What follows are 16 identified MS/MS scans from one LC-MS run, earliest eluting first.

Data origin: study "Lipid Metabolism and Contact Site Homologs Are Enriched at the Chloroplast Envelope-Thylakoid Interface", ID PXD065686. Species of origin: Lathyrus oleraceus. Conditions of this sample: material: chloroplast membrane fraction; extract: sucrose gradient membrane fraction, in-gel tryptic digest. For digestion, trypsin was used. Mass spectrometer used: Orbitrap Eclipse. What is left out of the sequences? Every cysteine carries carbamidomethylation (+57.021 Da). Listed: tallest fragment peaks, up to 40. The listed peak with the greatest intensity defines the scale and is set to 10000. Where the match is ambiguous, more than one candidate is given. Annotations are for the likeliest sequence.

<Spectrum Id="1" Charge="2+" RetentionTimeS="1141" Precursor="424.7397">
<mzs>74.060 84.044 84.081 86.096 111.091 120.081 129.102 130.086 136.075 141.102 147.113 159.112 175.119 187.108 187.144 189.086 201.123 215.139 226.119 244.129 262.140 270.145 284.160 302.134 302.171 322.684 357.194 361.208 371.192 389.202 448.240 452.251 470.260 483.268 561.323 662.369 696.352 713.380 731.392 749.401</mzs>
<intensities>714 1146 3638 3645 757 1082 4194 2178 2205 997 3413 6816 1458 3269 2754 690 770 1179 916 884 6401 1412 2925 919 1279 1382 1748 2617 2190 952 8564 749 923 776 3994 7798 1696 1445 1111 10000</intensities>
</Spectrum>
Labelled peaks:
  74.060 imm T
  84.081 imm K-17
  86.096 imm L/I
  129.102 y1-18
  130.086 y1-17
  147.113 y1
  159.112 a2
  187.108 b2
  187.144 int TL-28
  189.086 int ST
  201.123 int LS
  215.139 int TL
  244.129 y2-18
  262.140 y2
  270.145 b3-18
  284.160 int STL-18
  302.134 int SVD
  302.171 int STL
  322.684 y6-18^2+
  361.208 y3
  389.202 int STLS
  448.240 y4
  470.260 b5-18
  561.323 y5
  662.369 y6
  731.392 y7-18
  749.401 y7
Matches:
1. VSTLSVDK	0.99
Modifications: none
Molecular formula: C36H65N9O14
Calculated mass: 847.4651 Da
Protein: GrpE protein homolog (KIW84_053944, A0A9D4WU13)
Residues: 121-128

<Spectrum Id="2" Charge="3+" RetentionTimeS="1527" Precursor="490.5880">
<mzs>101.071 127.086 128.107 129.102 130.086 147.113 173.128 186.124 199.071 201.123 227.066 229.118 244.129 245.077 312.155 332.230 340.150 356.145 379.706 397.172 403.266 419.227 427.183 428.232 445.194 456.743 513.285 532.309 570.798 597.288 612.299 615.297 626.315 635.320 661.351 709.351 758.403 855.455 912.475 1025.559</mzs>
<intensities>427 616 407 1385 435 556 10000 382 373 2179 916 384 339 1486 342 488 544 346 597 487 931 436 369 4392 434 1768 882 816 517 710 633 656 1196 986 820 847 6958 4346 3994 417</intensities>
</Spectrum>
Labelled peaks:
  129.102 y1-18
  130.086 y1-17
  147.113 y1
  173.128 a2
  186.124 int GK
  201.123 b2
  227.066 int ED-18
  229.118 int VE
  245.077 int ED
  312.155 b3-18
  332.230 y3
  356.145 int PEE
  379.706 y7^2+
  403.266 y4
  419.227 y8-18^2+
  427.183 b4-18
  428.232 y8^2+
  445.194 b4
  456.743 y9^2+
  513.285 y10^2+
  532.309 y5
  570.798 y11^2+
  597.288 b6-18
  612.299 int PEEAGK
  615.297 b6
  626.315 y12-18^2+
  635.320 y12^2+
  661.351 y6
  758.403 y7
  855.455 y8
  912.475 y9
  1025.559 y10
Matches:
1. TVEDLGPPEEAGKK	0.99
Modifications: none
Molecular formula: C63H104N16O24
Calculated mass: 1468.7409 Da
Protein: PsbP domain-containing protein 1 (KIW84_030677, A0A9D5AUA0)
Residues: 124-137

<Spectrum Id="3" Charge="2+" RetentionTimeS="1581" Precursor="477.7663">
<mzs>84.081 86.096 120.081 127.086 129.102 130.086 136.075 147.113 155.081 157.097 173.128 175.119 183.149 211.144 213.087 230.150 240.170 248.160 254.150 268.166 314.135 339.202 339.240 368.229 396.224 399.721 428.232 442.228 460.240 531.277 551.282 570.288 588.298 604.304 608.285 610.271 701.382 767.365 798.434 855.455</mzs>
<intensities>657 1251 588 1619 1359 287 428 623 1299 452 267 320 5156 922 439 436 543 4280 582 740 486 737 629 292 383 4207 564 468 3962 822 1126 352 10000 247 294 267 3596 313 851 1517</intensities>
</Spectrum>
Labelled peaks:
  84.081 imm K-17
  86.096 imm L/I
  127.086 int GP-28
  129.102 a2
  130.086 y1-17
  147.113 y1
  155.081 int GP
  157.097 b2
  183.149 int PI-28
  211.144 int PI
  213.087 int PD
  230.150 y2-18
  248.160 y2
  254.150 b3
  268.166 int GPI
  314.135 int PDT
  339.202 int PIGA
  399.721 y8^2+
  428.232 y9^2+
  442.228 y4-18
  460.240 y4
  531.277 y5
  551.282 int PIGAPD
  570.288 y6-18
  588.298 y6
  701.382 y7
  798.434 y8
  855.455 y9
Matches:
1. VGPIGAPDTK	0.99
Modifications: none
Molecular formula: C42H71N11O14
Calculated mass: 953.5182 Da
Protein: Mechanosensitive ion channel protein 2, chloroplastic-like (KIW84_022986, A0A9D4YHN9)
Residues: 527-536

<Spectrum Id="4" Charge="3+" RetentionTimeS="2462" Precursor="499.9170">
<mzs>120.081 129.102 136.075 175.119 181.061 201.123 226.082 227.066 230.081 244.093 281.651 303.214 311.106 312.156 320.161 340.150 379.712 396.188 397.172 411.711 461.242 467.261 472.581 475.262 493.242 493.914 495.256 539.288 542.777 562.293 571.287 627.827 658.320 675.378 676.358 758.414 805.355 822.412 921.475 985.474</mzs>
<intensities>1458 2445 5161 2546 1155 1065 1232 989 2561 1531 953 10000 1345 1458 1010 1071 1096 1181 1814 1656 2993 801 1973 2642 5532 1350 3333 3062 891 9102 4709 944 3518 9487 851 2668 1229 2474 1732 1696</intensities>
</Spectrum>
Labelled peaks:
  136.075 imm Y
  175.119 y1
  201.123 int LS
  226.082 b2-18
  227.066 b2-17
  244.093 b2
  281.651 y5^2+
  303.214 y2
  311.106 int YM[Oxidation]
  320.161 int GVY
  340.150 b3-17
  379.712 y7-64^2+
  396.188 b4-18
  397.172 b4-17
  411.711 y7^2+
  461.242 y8-64^2+
  475.262 y4
  493.242 y8^2+
  493.914 prec-18^3+
  495.256 b5-18
  539.288 y10-64^2+
  542.777 y9^2+
  562.293 y5
  571.287 y10^2+
  627.827 y11^2+
  658.320 b6-18
  675.378 y6
  758.414 y7-64
  805.355 b7-18
  822.412 y7
  921.475 y8-64
  985.474 y8
Matches:
1. QDIGVYM[Oxidation]LSGDKR	0.99
Modifications: oxidation on M7
Molecular formula: C63H104N18O22S
Calculated mass: 1496.7293 Da
Protein: Polyamine N-acetyltransferase 1 (KIW84_072501, A0A9D4VMG0)
Residues: 740-752

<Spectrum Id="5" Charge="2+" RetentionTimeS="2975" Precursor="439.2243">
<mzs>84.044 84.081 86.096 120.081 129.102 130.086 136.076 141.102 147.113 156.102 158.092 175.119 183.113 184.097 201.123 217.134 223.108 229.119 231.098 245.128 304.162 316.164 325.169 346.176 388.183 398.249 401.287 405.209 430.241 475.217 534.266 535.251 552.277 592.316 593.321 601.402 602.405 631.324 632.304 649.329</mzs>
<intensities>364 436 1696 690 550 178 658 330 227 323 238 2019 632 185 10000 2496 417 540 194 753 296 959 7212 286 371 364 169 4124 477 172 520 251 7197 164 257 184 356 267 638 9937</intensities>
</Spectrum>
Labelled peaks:
  84.044 imm E-18
  86.096 imm L/I
  120.081 imm F
  158.092 y1-17
  175.119 y1
  201.123 a2
  217.134 int PF-28
  229.119 b2
  231.098 int TE
  245.128 int PF
  304.162 y2
  316.164 y5-18^2+
  325.169 y5^2+
  346.176 int PFT
  388.183 y3-17
  405.209 y3
  475.217 int PFTE
  534.266 y4-18
  535.251 y4-17
  552.277 y4
  631.324 y5-18
  632.304 y5-17
  649.329 y5
Matches:
1. DLPFTER	0.99
Modifications: none
Molecular formula: C39H60N10O13
Calculated mass: 876.4341 Da
Protein: coproporphyrinogen oxidase (KIW84_020037, A0A9D4Y9E5)
Residues: 317-323

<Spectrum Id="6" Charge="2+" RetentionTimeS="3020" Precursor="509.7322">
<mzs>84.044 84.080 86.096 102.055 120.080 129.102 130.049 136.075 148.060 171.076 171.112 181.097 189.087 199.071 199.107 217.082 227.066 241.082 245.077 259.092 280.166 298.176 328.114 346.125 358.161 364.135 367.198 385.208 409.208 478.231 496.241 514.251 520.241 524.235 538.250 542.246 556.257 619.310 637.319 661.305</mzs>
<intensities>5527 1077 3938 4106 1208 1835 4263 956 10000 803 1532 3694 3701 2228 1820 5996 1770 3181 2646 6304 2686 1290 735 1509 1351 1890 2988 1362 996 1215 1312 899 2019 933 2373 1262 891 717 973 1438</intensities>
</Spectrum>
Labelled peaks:
  84.044 imm E-18
  86.096 imm L/I
  102.055 a1
  130.049 y1-18
  148.060 y1
  171.112 int PT-28
  181.097 int PT-18
  199.107 int PT
  217.082 a2
  227.066 b2-18
  245.077 b2
  259.092 y2-18
  280.166 int PTV-18
  298.176 int PTV
  346.125 y3-18
  358.161 b3
  364.135 y3
  385.208 int PTVS
  514.251 int PTVSE
  538.250 b5-18
  556.257 b5
  637.319 b6-18
  661.305 y6
Matches:
1. EDLPTVSEE	0.99
Modifications: none
Molecular formula: C42H67N9O20
Calculated mass: 1017.4502 Da
Protein: Rhodanese domain-containing protein (KIW84_052314, A0A9D4WPK6)
Residues: 226-234

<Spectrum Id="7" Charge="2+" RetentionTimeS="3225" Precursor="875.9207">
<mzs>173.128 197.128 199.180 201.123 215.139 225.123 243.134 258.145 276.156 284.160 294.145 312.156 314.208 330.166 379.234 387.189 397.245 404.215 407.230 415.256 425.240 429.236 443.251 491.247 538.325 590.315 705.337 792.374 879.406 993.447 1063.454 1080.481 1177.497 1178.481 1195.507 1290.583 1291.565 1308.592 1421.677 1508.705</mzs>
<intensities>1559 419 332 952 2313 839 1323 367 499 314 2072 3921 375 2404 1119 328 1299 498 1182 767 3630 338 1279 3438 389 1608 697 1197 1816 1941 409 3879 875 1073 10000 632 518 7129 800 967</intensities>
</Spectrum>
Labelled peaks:
  173.128 int LS-28
  201.123 int LS
  215.139 a2
  225.123 b2-18
  243.134 b2
  258.145 y2-18
  276.156 y2
  312.156 b3-18
  314.208 int LSI
  330.166 b3
  387.189 y3-17
  404.215 y3
  415.256 a4
  425.240 b4-18
  429.236 int SIID
  443.251 b4
  491.247 y4
  538.325 b5-18
  590.315 y5
  705.337 y6
  792.374 y7
  879.406 y8
  993.447 y9
  1063.454 y10-17
  1080.481 y10
  1177.497 y11-18
  1178.481 y11-17
  1195.507 y11
  1290.583 y12-18
  1291.565 y12-17
  1308.592 y12
  1421.677 y13
  1508.705 y14
Matches:
1. ELSIIDSNSSDVSQEK	0.99
Modifications: none
Molecular formula: C71H119N19O32
Calculated mass: 1749.8269 Da
Protein: Acyl-activating enzyme 16 (KIW84_052949, A0A9D5AI35)
Residues: 642-657

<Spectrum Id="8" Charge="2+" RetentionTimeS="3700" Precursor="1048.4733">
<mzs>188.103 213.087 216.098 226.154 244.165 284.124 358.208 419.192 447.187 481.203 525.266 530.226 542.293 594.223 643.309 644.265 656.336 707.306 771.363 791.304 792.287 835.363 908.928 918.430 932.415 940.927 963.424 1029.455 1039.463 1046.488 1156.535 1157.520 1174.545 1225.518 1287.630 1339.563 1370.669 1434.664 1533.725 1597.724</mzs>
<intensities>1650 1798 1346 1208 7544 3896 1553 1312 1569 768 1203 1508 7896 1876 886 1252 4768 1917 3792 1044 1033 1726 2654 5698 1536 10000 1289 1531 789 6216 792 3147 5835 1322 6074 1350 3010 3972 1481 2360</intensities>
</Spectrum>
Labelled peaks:
  188.103 a2
  213.087 int PD
  216.098 b2
  226.154 y2-18
  244.165 y2
  284.124 int PDA
  358.208 y3
  447.187 int PDAY
  481.203 b5-18
  525.266 y5-17
  542.293 y5
  594.223 int PDAYM[Oxidation]
  644.265 b6-18
  656.336 y6
  707.306 int PDAYM[Oxidation]L
  771.363 y7
  791.304 b7-18
  792.287 b7-17
  908.928 y16-64^2+
  918.430 y8
  932.415 y16-17^2+
  940.927 y16^2+
  1029.455 y9-17
  1039.463 prec-18^2+
  1046.488 y9
  1156.535 y10-18
  1157.520 y10-17
  1174.545 y10
  1287.630 y11
  1370.669 y12-64
  1434.664 y12
  1533.725 y13-64
  1597.724 y13
Matches:
1. NTPDAYM[Oxidation]LQQFDNPSNPK	0.99
Modifications: oxidation on M7
Molecular formula: C90H134N24O32S
Calculated mass: 2094.9317 Da
Protein: Cysteine synthase (KIW84_073094, A0A9D4VMZ2)
Residues: 201-218

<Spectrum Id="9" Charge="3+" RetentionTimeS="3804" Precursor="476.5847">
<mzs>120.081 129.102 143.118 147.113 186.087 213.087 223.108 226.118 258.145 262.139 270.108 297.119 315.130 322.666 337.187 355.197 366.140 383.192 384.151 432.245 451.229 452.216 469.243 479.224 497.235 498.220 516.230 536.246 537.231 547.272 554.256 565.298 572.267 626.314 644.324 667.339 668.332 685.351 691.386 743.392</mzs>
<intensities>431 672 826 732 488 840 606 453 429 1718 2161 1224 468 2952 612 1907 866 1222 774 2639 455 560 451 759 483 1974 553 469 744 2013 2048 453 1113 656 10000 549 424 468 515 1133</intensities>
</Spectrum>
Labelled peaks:
  129.102 y1-18
  147.113 y1
  186.087 int GQ
  213.087 int PD
  258.145 int SIG
  262.139 y2
  270.108 int PDG
  297.119 b3-18
  315.130 b3
  322.666 y6^2+
  383.192 int PDGI
  384.151 b4-18
  432.245 y4
  497.235 b5-18
  498.220 b5-17
  547.272 y5
  554.256 b6-18
  572.267 b6
  626.314 y6-18
  644.324 y6
  667.339 b7-18
  685.351 b7
  743.392 y7
Matches:
1. EGQSIGIVPDGIDK	0.99
Modifications: none
Molecular formula: C61H102N16O23
Calculated mass: 1426.7304 Da

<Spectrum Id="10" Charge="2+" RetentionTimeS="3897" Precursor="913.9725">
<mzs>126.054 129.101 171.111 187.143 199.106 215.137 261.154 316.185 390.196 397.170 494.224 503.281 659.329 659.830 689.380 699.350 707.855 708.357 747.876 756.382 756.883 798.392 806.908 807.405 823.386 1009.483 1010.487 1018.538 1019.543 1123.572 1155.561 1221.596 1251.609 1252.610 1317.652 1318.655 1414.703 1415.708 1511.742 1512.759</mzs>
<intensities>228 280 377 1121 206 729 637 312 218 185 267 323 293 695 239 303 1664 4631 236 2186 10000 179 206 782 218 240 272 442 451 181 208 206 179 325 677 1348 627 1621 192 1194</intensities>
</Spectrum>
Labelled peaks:
  129.101 y1-18
  187.143 a2
  215.137 b2
  261.154 y2
  316.185 b3
  390.196 y3
  397.170 int PPSD
  494.224 int PPPSD
  503.281 y4
  659.329 y12^2+
  689.380 y6
  699.350 y13-17^2+
  707.855 y13^2+
  747.876 y14-17^2+
  756.382 y14^2+
  798.392 y15-17^2+
  806.908 y15^2+
  1018.538 y9
  1019.543 y9 isotope
  1317.652 y12
  1414.703 y13
  1511.742 y14
Matches:
1. TITPPPSDTEVSVLENK	0.99
Modifications: none
Molecular formula: C79H131N19O30
Calculated mass: 1825.9309 Da

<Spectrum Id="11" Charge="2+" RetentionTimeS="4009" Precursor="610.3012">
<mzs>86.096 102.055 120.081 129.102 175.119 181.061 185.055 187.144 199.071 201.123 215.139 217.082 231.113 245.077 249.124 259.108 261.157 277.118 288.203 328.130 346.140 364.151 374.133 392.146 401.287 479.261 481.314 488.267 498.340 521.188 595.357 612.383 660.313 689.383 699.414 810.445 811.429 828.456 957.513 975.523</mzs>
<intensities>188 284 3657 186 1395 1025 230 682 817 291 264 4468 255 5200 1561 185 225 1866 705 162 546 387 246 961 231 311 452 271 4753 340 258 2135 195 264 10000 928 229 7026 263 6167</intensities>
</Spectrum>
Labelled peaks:
  86.096 imm L/I
  102.055 imm E
  120.081 imm F
  175.119 y1
  217.082 a2
  245.077 b2
  249.124 int EF-28
  259.108 int EF-18
  277.118 int EF
  288.203 y2
  364.151 a3
  374.133 b3-18
  392.146 b3
  401.287 y3
  479.261 y8-18^2+
  481.314 y4-17
  488.267 y8^2+
  498.340 y4
  521.188 b4
  595.357 y5-17
  612.383 y5
  699.414 y6
  810.445 y7-18
  811.429 y7-17
  828.456 y7
  957.513 y8-18
  975.523 y8
Matches:
1. DEFESNPLLR	0.99
Modifications: none
Molecular formula: C53H82N14O19
Calculated mass: 1218.5881 Da
Protein: Omega-6 fatty acid desaturase (KIW84_040250, A0A9D4X867)
Residues: 327-336

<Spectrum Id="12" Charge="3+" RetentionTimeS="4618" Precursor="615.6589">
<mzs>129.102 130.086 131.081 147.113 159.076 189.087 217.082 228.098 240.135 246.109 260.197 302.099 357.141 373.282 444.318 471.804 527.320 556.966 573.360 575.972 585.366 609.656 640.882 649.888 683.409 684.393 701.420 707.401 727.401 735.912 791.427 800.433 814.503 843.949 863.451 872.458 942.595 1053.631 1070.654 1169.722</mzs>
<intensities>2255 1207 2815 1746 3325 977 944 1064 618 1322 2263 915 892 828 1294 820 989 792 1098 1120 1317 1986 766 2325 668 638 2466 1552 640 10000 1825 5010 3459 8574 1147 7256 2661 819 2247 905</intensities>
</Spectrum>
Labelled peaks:
  129.102 y1-18
  130.086 y1-17
  131.081 a2
  147.113 y1
  159.076 b2
  189.087 int SE-28
  217.082 int SE
  228.098 b3-18
  246.109 b3
  260.197 y2
  302.099 int EGD
  357.141 b4-18
  373.282 y3
  444.318 y4
  471.804 y8^2+
  527.320 y9-17^2+
  573.360 y5
  585.366 y10^2+
  609.656 prec-18^3+
  640.882 y11-18^2+
  649.888 y11^2+
  683.409 y6-18
  684.393 y6-17
  701.420 y6
  707.401 y12^2+
  727.401 y13-17^2+
  735.912 y13^2+
  791.427 y14-18^2+
  800.433 y14^2+
  814.503 y7
  843.949 y15^2+
  863.451 y16-18^2+
  872.458 y16^2+
  942.595 y8
  1053.631 y9-17
  1070.654 y9
  1169.722 y10
Matches:
1. TGSEGDEVQKLQEALLK	0.99
Modifications: none
Molecular formula: C78H133N21O30
Calculated mass: 1843.9527 Da
Protein: Peptidoglycan binding-like domain-containing protein (KIW84_063795, A0A9D4WB05)
Residues: 180-196

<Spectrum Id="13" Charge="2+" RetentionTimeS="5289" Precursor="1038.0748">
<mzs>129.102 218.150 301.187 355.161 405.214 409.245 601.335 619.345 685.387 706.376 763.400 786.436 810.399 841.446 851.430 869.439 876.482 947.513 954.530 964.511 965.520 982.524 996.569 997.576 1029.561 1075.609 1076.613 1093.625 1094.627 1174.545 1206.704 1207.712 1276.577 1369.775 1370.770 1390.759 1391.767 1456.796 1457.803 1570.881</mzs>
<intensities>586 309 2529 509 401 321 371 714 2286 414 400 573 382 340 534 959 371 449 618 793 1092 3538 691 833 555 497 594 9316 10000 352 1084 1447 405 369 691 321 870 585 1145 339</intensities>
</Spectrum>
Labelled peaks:
  129.102 y1-18
  218.150 y2
  355.161 int PEQ
  405.214 b3
  409.245 int PPLT
  601.335 b5-18
  619.345 b5
  685.387 y6
  706.376 b6
  786.436 y7
  841.446 a7
  851.430 b7-18
  869.439 b7
  954.530 a8
  964.511 b8-18
  965.520 y17-17^2+
  982.524 b8
  996.569 y9
  997.576 y9 isotope
  1029.561 prec-17^2+
  1075.609 y10-18
  1076.613 y10-18 isotope
  1093.625 y10
  1094.627 y10 isotope
  1206.704 y11
  1207.712 y11 isotope
  1369.775 y12
  1390.759 b12
  1456.796 y13
Matches:
1. KFETLSYLPPLTPEQLAK	0.99
Modifications: none
Molecular formula: C98H155N21O28
Calculated mass: 2074.1350 Da
Protein: Ribulose bisphosphate carboxylase small subunit, chloroplastic (RBCS, A0A9D5BGR9)
Residues: 68-85

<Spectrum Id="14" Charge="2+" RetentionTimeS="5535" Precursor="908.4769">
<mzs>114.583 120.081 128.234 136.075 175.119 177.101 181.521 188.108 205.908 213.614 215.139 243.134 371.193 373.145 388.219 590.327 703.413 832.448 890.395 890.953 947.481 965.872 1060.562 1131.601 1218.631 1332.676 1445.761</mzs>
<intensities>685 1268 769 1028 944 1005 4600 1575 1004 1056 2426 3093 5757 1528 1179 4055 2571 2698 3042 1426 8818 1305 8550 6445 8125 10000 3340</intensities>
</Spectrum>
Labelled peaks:
  175.119 y1
  215.139 a2
  243.134 b2
  371.193 b3
  590.327 y5
  703.413 y6
  832.448 y7
  947.481 y8
  1060.562 y9
  1131.601 y10
  1218.631 y11
  1332.676 y12
  1445.761 y13
Matches:
1. IEQLNSAIDEISSQLR	0.99
Modifications: none
Molecular formula: C76H130N22O29
Calculated mass: 1814.9374 Da

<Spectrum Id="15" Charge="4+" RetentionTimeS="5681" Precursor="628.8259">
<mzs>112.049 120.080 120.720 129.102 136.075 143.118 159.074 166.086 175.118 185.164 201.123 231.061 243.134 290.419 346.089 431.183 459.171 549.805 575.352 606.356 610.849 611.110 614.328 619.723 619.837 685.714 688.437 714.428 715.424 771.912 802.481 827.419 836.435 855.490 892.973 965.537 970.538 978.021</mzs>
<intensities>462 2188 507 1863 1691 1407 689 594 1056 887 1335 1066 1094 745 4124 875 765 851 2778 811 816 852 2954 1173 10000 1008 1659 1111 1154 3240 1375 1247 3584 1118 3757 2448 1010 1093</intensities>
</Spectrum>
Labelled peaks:
  175.118 y1
  231.061 b2
  346.089 b3
  459.171 b4
  606.356 y10^2+
  614.328 y5
  771.912 y13^2+
  827.419 y14-18^2+
  836.435 y14^2+
  855.490 y7
  892.973 y15^2+
  970.538 y8
  978.021 y17^2+
Matches:
1. DDDIVGILETDDIKDLKPLNDR	0.99
Modifications: none
Molecular formula: C107H178N28O41
Calculated mass: 2511.2704 Da
Protein: 20 kDa chaperonin, chloroplastic (KIW84_013778, A0A9D5GY82)
Residues: 146-167

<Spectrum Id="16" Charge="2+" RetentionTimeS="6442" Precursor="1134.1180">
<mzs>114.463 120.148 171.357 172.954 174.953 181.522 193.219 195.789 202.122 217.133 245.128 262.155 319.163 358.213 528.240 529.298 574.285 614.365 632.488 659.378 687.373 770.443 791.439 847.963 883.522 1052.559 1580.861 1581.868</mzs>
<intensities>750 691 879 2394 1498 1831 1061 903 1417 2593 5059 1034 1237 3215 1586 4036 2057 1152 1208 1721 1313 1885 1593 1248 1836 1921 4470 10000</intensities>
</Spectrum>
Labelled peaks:
  319.163 y3
  358.213 int LPF
  528.240 int PSNTQ
  529.298 y5
  574.285 b5
  659.378 a6
  687.373 b6
  770.443 y7
  883.522 y8
  1580.861 y15
Matches:
1. SELPFLPSNTQAVILQPLGDK	0.90
Modifications: none
Molecular formula: C103H167N25O32
Calculated mass: 2266.2209 Da
Protein: Protein COFACTOR ASSEMBLY OF COMPLEX C SUBUNIT B ccb4 (KIW84_023422, A0A9D4YFH0)
Residues: 248-268